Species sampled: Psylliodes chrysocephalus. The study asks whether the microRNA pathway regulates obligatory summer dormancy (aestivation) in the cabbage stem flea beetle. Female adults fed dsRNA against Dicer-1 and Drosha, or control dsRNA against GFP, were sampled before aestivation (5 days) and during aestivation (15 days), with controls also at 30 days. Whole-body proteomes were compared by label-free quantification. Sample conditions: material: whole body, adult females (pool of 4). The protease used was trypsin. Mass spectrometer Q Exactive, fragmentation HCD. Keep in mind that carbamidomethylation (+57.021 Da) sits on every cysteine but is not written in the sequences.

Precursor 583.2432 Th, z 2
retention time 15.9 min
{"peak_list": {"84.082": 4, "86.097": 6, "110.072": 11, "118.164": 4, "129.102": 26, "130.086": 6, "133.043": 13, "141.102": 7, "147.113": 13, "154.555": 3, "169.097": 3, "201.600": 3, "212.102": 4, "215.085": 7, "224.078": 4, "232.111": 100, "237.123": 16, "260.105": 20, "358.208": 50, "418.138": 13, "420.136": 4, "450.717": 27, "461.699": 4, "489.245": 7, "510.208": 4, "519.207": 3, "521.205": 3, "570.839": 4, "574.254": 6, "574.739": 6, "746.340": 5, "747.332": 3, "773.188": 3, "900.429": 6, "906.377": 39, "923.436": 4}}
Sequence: CVCEQMPNK, 99%
Share of listed intensity explained: 70%
Cleavages seen: 5 of 8
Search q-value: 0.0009
Precursor neutral mass: 1164.472 Da
Peak identities: 232.111: a2+ | 358.208: y3+ | 906.377: y7+ | 129.102: y1-H2O+ | 260.105: b2+ | 133.043: a1+ | 147.113: y1+ | 418.138: int. CEQ | 489.245: y4+ | 574.739: p-NH3++ | 130.086: y1-NH3+ | 746.340: y6+ | 84.082: imm(K-NH3) | 212.102: int. PN | 420.136: b3+